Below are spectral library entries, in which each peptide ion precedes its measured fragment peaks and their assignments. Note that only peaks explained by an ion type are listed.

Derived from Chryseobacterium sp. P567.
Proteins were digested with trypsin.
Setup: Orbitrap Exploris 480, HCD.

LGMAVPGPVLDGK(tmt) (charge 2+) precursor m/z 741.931
155.082(9) PG internal,169.134(11) VP-CO internal,171.113(5) b2
189.069(5) GM internal,197.129(8) VP internal,203.085(5) MA internal
230.170(10) intact tag,254.150(5) VPG internal,260.106(19) GMA internal
302.153(26) b3,345.196(12) a4,351.203(11) VPGP internal
359.175(10) GMAV internal,373.191(24) b4,376.276(7) y1
429.268(13) y6(2+),433.297(52) y2,464.285(6) PGPVL internal
506.305(29) y8(2+),548.324(35) y3,579.313(6) PGPVLD internal
661.408(36) y4,760.478(6) y5,857.530(15) y6
914.550(17) y7,993.592(5) y8-H2O,1011.603(100) y8
Reliability: 99%

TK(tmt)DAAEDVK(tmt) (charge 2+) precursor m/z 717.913
230.170(56) intact tag,376.276(43) y1,459.312(16) b2
475.344(100) y2,574.339(53) b3,590.370(20) y3
645.376(11) b4,667.390(10) y8(2+),708.908(18) prec-H2O(2+)
790.450(13) y5,817.463(4) a6,845.455(18) b6
861.486(45) y6,959.486(4) y7-NH3,960.482(99) b7
976.512(22) y7,1031.558(4) a8,1059.550(20) b8
Reliability: 99%